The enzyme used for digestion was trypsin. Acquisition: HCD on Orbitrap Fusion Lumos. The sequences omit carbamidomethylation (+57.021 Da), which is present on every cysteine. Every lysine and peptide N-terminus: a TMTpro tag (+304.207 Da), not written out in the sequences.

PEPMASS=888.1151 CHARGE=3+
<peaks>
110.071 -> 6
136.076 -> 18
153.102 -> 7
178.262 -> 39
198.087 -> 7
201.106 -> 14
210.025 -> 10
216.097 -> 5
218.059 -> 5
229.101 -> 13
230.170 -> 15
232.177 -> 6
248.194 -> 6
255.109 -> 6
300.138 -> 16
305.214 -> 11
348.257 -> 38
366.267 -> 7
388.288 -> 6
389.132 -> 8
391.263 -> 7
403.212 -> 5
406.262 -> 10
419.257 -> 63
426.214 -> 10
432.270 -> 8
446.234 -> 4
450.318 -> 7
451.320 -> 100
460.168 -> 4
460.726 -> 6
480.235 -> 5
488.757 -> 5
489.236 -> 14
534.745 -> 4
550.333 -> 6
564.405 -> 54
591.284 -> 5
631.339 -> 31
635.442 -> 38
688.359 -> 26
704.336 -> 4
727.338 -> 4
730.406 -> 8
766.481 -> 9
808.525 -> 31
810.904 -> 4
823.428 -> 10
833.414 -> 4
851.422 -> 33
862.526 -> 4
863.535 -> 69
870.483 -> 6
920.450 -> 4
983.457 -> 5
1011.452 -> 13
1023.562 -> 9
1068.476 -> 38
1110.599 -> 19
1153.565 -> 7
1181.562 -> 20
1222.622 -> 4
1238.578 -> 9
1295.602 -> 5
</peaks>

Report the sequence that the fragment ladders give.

Neutral precursor mass: 2661.323 Da, from m/z 888.1151 at charge 3+.

Series: y; read from: C-terminus; start: water plus a proton (19.018):
y1 451.320: +432.302 = K(+304.21)
y2 564.405: +113.085 = L/I
y3 635.442: +71.037 = A
y4 766.481: +131.039 = M
y5 863.535: +97.054 = P
y6 1023.562: +160.027 = C(+57.02)
y7 1110.599: +87.037 = S
Subtracting the last y ion from MH+: 1551.73 = an open gap

b series | from N-terminus | start H+ (1.007):
b1 419.257: +418.250 = N with the terminal +304.21
b3 631.339: +212.082 = a gap that may be D + P (this step gives no order)
b4 688.359: +57.020 = G
b5 851.422: +163.063 = Y
b6 1011.452: +160.030 = C(+57.02)
b7 1068.476: +57.024 = G
b8 1181.562: +113.086 = L/I
b9 1238.578: +57.016 = G
b10 1295.602: +57.024 = G

Across the two ladders, b 1295.602 to the complement of y 1110.599: 257.14 = a gap that may be R + T (this step gives no order)

That gives N{212.082}GYCGLGG{257.14}SCPMALK; these steps do not settle the rest. Read L as L or I.

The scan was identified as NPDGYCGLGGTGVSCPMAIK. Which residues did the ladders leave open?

212.082 Da is PD, whose residues add up to 212.080.
257.14 Da is TGV, whose residues add up to 257.138.
Whole peptide: calculated 2661.321 Da, measured 2661.323.

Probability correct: 0.99
Interpreted peaks: Imm-Y = 136.076; int GGT-H2O = 198.087; int PM-CO = 201.106; int GGT = 216.097; int CG = 218.059; int PM = 229.101; int PMA = 300.138; cleaved tag = 305.214; int CPM = 389.132; a1 = 391.263; b1 = 419.257; y5++ = 432.270; y1 = 451.320; int CPMA = 460.168; y2 = 564.405; b3 = 631.339; y3 = 635.442; b4 = 688.359; y4 = 766.481; a5 = 823.428; b5-H2O = 833.414; b5 = 851.422; y5 = 863.535; a6 = 983.457; b6 = 1011.452; y6 = 1023.562; b7 = 1068.476; y7 = 1110.599; a8 = 1153.565; b8 = 1181.562; b9 = 1238.578; b10 = 1295.602